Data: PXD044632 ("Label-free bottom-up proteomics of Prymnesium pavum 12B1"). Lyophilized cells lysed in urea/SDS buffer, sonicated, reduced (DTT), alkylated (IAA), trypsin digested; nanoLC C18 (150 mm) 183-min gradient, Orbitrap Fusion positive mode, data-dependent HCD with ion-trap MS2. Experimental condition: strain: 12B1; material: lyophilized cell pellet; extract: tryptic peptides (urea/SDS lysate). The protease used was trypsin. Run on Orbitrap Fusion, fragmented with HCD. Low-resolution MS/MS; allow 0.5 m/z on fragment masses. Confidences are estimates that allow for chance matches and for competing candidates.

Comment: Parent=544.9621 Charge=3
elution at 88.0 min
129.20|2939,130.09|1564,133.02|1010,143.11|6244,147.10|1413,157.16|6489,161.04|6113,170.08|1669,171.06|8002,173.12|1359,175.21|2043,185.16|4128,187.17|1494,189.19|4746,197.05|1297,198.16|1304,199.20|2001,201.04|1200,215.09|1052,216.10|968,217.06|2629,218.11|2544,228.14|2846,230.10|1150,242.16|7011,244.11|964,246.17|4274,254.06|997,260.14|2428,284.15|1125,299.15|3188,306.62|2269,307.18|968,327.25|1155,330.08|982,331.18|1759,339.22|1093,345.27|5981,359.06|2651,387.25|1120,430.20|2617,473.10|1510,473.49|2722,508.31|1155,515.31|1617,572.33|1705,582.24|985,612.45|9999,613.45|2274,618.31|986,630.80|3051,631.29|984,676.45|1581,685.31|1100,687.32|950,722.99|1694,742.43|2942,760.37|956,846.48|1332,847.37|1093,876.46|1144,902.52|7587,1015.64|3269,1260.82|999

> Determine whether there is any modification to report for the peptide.
Reportable modification: yes; carbamidomethylation on C8.

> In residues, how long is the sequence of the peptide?
Peptide length = 15 residues.

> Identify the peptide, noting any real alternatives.
STAINMLC[+57.0215]GLVKPTK
Confidence in the match: 99%

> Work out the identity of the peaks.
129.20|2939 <y1-H2O>,130.09|1564 <n/a>,133.02|1010 <n/a>,143.11|6244 <n/a>,147.10|1413 <y1>,157.16|6489 <n/a>,161.04|6113 <a2>,170.08|1669 <n/a>,171.06|8002 <b2-H2O>,173.12|1359 <y3^2>,175.21|2043 <n/a>,185.16|4128 <n/a>,187.17|1494 <n/a>,189.19|4746 <b2>,197.05|1297 <n/a>,198.16|1304 <n/a>,199.20|2001 <n/a>,201.04|1200 <n/a>,215.09|1052 <n/a>,216.10|968 <n/a>,217.06|2629 <n/a>,218.11|2544 <n/a>,228.14|2846 <n/a>,230.10|1150 <n/a>,242.16|7011 <b3-H2O>,244.11|964 <n/a>,246.17|4274 <n/a>,254.06|997 <n/a>,260.14|2428 <b3>,284.15|1125 <n/a>,299.15|3188 <n/a>,306.62|2269 <n/a>,307.18|968 <n/a>,327.25|1155 <y3-H2O>,330.08|982 <n/a>,331.18|1759 <n/a>,339.22|1093 <n/a>,345.27|5981 <y3>,359.06|2651 <n/a>,387.25|1120 <n/a>,430.20|2617 <n/a>,473.10|1510 <n/a>,473.49|2722 <y4>,508.31|1155 <y9^2>,515.31|1617 <n/a>,572.33|1705 <y5>,582.24|985 <n/a>,612.45|9999 <n/a>,613.45|2274 <n/a>,618.31|986 <b6>,630.80|3051 <y11^2>,631.29|984 <n/a>,676.45|1581 <n/a>,685.31|1100 <n/a>,687.32|950 <y12^2>,722.99|1694 <y13^2>,742.43|2942 <y7>,760.37|956 <n/a>,846.48|1332 <n/a>,847.37|1093 <n/a>,876.46|1144 <n/a>,902.52|7587 <y8>,1015.64|3269 <y9>,1260.82|999 <y11>

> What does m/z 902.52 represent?
m/z: 902.52 | Ion: y8 | Description: the last 8 residues (CGLVKPTK), charge 1+

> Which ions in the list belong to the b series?
b2, b3 and b6.